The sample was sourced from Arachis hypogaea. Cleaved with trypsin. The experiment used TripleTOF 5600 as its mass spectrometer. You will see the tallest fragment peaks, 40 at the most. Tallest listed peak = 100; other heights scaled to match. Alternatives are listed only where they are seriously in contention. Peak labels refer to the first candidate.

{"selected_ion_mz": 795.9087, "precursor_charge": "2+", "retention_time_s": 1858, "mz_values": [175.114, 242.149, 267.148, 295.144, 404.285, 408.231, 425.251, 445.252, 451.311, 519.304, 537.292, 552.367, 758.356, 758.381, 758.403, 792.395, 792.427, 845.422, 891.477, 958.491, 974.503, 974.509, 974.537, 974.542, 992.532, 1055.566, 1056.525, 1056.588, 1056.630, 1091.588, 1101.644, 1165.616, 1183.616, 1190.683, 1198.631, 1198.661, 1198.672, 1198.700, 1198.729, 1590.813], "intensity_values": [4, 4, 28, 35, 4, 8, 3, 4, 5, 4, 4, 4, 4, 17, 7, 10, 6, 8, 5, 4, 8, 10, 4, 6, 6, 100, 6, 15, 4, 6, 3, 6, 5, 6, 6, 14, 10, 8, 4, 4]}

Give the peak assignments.
* 445.252 = y4
* 758.381 = y7 +PSE
* 845.422 = y8 +S
* 958.491 = y9 +L
* 1055.566 = y10 +P
* 1183.616 = y11 +Q
* 295.144 = b2 +FF
* 408.231 = b3 +L
* 1165.616 = y11-H2O
* 267.148 = a2
* 242.149 = internal-LQ

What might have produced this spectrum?
  FFLQPLSPSEAAQR [99%]

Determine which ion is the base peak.
The m/z 1055.566 peak is y10, meaning the last 10 residues (PLSPSEAAQR), charge 1+.

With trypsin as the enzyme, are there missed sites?
None present.

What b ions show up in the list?
b2 and b3.